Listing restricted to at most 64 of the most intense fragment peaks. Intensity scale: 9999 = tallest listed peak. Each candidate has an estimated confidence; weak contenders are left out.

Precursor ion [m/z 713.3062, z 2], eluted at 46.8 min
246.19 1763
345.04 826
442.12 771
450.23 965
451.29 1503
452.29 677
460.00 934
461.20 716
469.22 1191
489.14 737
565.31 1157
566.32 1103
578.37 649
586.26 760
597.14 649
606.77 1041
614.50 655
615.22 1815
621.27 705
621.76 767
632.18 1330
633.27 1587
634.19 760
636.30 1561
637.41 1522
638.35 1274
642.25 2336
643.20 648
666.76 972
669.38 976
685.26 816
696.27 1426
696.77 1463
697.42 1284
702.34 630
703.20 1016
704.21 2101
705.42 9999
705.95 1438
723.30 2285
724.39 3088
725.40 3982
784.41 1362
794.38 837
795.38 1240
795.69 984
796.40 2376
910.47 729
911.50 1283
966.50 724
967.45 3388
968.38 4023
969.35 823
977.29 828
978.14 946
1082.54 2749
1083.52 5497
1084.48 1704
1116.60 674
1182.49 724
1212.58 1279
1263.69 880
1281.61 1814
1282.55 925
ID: GSAEDGDASADGFVK (99%)
Modifications: none
Chemical formula: C58H88N16O26
Calculated monoisotopic mass: 1424.6056 Da
Mass error: -5.4 ppm
Source protein: HTH La-type RNA-binding domain-containing protein (AB1Y20_000339, A0AB34K7Y3)
Measured neutral mass: 1424.598 Da
Residues whose order the peaks leave open: G1-S2, A3-E4, G6-D7, G12-F13, V14-K15
Peak labels:
- 246.19: y2+
- 345.04: b4+
- 442.12: b5-H2O+
- 450.23: y4+
- 460.00: b5+
- 489.14: a6+
- 565.31: y5+
- 632.18: b7+
- 636.30: y6+
- 685.26: b8-H2O+
- 703.20: b8+
- 704.21: precursor-H2O++
- 723.30: y7+
- 794.38: y8+
- 966.50: y10+
- 1281.61: y13+
- 1282.55: y13+ iso1

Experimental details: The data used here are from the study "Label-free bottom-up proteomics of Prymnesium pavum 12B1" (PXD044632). This one is from Prymnesium parvum. Recorded for this sample: strain: 12B1; material: lyophilized cell pellet; extract: tryptic peptides (urea/SDS lysate). enzyme=trypsin. The fragmentation method was CID, and the measurements were made on Orbitrap Fusion. The fragment scans are low resolution (about ±0.5 m/z).